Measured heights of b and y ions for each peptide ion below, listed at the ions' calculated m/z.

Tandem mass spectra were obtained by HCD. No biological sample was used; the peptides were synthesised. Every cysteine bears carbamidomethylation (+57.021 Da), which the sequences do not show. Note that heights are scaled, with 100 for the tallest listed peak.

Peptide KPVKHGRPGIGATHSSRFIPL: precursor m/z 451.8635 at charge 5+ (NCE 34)
132.102 6.0 = y1
226.155 3.0 = b2
229.155 100.0 = y2
319.515 1.0 = y8³⁺
325.223 10.0 = b3
410.240 2.0 = y7²⁺
453.318 1.0 = b4
478.769 5.0 = y8²⁺
479.613 1.0 = b14³⁺
555.978 2.0 = y16³⁺
564.343 7.0 = b11²⁺
589.668 7.0 = b17³⁺
599.862 5.0 = b12²⁺
601.664 8.0 = y17³⁺
638.690 4.0 = b18³⁺
644.362 3.0 = y18³⁺
650.386 3.0 = b13²⁺
677.385 1.0 = y19³⁺
732.440 4.0 = y6
819.472 11.0 = y7
901.992 2.0 = y17²⁺

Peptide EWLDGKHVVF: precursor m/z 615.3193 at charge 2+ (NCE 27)
166.086 100.0 = y1
265.155 48.9 = y2
316.129 46.7 = b2
401.216 6.7 = y7²⁺
429.213 6.7 = b3
433.711 4.4 = b7²⁺
457.758 13.3 = y8²⁺
483.246 26.7 = b8²⁺
501.282 15.6 = y4
532.780 35.5 = b9²⁺
550.798 17.8 = y9²⁺
629.377 4.4 = y5
686.398 20.0 = y6
801.425 57.8 = y7
866.416 20.0 = b7
914.509 71.1 = y8
965.484 40.0 = b8
1100.589 4.4 = y9

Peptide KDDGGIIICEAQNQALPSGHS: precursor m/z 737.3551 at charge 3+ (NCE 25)
106.050 1.0 = y1
242.611 4.0 = y5²⁺
243.109 11.0 = y2
300.130 4.0 = y3
455.723 4.0 = y9²⁺
484.215 100.0 = y5
519.752 4.0 = y10²⁺
586.283 17.0 = b6
586.784 5.0 = b11²⁺
597.299 27.0 = y6
668.336 28.0 = y7
699.367 30.0 = b7
699.807 6.0 = y13²⁺
707.835 5.0 = b13²⁺
756.349 4.0 = y14²⁺
771.865 18.0 = b14²⁺
796.395 7.0 = y8
807.383 21.0 = b15²⁺
812.451 27.0 = b8
863.925 5.0 = b16²⁺
910.438 14.0 = y9
912.451 3.0 = b17²⁺
972.482 7.0 = b9
1038.496 4.0 = y10
1101.525 8.0 = b10
1109.533 3.0 = y11
1172.562 9.0 = b11
1300.620 5.0 = b12

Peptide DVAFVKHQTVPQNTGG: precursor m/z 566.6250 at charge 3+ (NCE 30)
133.061 64.3 = y2
215.103 100.0 = b2
234.108 39.3 = y3
286.140 42.8 = b3
433.208 21.4 = b4
513.772 10.7 = b9²⁺
563.306 42.8 = b10²⁺
573.263 17.9 = y6
611.833 21.4 = b11²⁺
675.862 89.3 = b12²⁺
732.883 58.9 = b13²⁺
783.407 17.9 = b14²⁺
1026.537 10.7 = b9
1125.605 58.9 = b10

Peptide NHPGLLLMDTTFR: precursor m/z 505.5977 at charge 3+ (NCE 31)
175.119 11.0 = y1
252.109 33.0 = b2
316.679 2.0 = b6²⁺
322.187 7.0 = y2
373.221 2.0 = b7²⁺
385.679 3.0 = y6²⁺
406.183 4.0 = b4
423.235 17.0 = y3
519.267 46.0 = b5
524.283 50.0 = y4
555.305 2.0 = y9²⁺
632.352 99.0 = b6
639.310 100.0 = y5
745.436 49.0 = b7
770.350 71.0 = y6
876.476 2.0 = b8
883.434 13.0 = y7
991.503 2.0 = b9

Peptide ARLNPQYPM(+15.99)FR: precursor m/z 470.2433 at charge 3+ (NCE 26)
175.119 2.0 = y1
228.146 2.0 = b2
276.666 16.0 = b5²⁺
283.641 24.0 = y4²⁺
322.187 1.0 = y2
340.696 15.0 = b6²⁺
365.173 5.0 = y5²⁺
422.227 12.0 = b7²⁺
455.272 66.0 = b4
469.223 7.0 = y3
470.754 8.0 = b8²⁺
477.729 8.0 = y7²⁺
566.276 100.0 = y4
680.384 50.0 = b6
729.339 37.0 = y5
843.447 9.0 = b7
857.397 2.0 = y6

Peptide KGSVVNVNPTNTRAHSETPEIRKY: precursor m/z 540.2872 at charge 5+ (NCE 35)
137.081 5.8 = b3²⁺
182.081 62.8 = y1
186.124 25.6 = b2
236.150 5.8 = b5²⁺
273.156 4.7 = b3
290.184 17.4 = y4²⁺
293.171 7.0 = b6²⁺
310.176 5.8 = y2
342.706 2.3 = b7²⁺
354.706 2.3 = y5²⁺
372.224 87.2 = b4
403.232 77.9 = y6²⁺
453.756 16.3 = y7²⁺
466.277 9.3 = y3
471.293 61.6 = b5
518.277 2.3 = y8²⁺
561.793 9.3 = y9²⁺
567.960 9.3 = y14³⁺
579.361 39.6 = y4
585.336 100.0 = b6
601.643 15.1 = y15³⁺
606.323 4.7 = b12²⁺
630.323 2.3 = y10²⁺
633.994 93.0 = y16³⁺
672.008 8.1 = y17³⁺
684.404 38.4 = b7
708.404 14.0 = y5
788.421 2.3 = b15²⁺
794.416 7.0 = y13²⁺
798.447 7.0 = b8
805.457 73.3 = y6
851.437 31.4 = y14²⁺
901.961 37.2 = y15²⁺
906.504 17.4 = y7
950.487 14.0 = y16²⁺
1007.509 2.3 = y17²⁺
1035.547 7.0 = y8
1122.579 8.1 = y9

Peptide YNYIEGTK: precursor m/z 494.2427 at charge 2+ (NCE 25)
147.113 4.0 = y1
278.114 52.0 = b2
305.182 17.0 = y3
355.690 4.0 = y6²⁺
434.225 29.0 = y4
441.177 9.0 = b3
547.309 30.0 = y5
710.372 100.0 = y6
824.415 42.0 = y7

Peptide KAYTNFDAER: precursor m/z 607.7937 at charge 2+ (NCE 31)
175.119 35.0 = y1
200.139 22.0 = b2
304.162 4.0 = y2
363.203 11.0 = b3
375.199 40.0 = y3
464.250 7.0 = b4
490.226 17.0 = y4
637.294 20.0 = y5
751.337 37.0 = y6
840.389 11.0 = b7
852.385 72.0 = y7
1015.448 99.0 = y8
1040.468 4.0 = b9
1086.485 100.0 = y9

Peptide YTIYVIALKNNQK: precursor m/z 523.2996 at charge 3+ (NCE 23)
265.118 24.0 = b2
378.202 1.0 = b3
408.240 1.0 = y7²⁺
464.782 3.0 = y8²⁺
514.317 7.0 = y9²⁺
595.848 37.0 = y10²⁺
631.352 1.0 = y5
652.390 100.0 = y11²⁺
702.914 37.0 = y12²⁺
815.473 2.0 = y7

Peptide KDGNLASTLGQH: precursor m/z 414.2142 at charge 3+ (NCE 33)
156.077 100.0 = y1
227.624 2.0 = y4²⁺
244.129 4.0 = b2
278.148 1.0 = y5²⁺
284.135 3.0 = y2
300.161 2.0 = b6²⁺
301.151 1.0 = b3
341.157 32.0 = y3
415.194 27.0 = b4
454.241 19.0 = y4
528.278 39.0 = b5
555.289 7.0 = y5
599.315 6.0 = b6
642.321 15.0 = y6
686.347 1.0 = b7
713.358 1.0 = y7
787.394 2.0 = b8

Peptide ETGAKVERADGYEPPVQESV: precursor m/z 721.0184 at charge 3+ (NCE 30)
118.086 14.0 = y1
205.118 42.0 = y2
334.161 6.0 = y3
462.219 6.0 = y4
639.310 9.0 = b12²⁺
703.831 100.0 = b13²⁺
715.362 3.0 = b7
752.357 48.0 = b14²⁺
755.393 18.0 = y7
800.884 19.0 = b15²⁺
850.418 61.0 = b16²⁺
914.447 32.0 = b17²⁺
978.969 16.0 = b18²⁺
1057.527 3.0 = b10
1406.655 22.0 = b13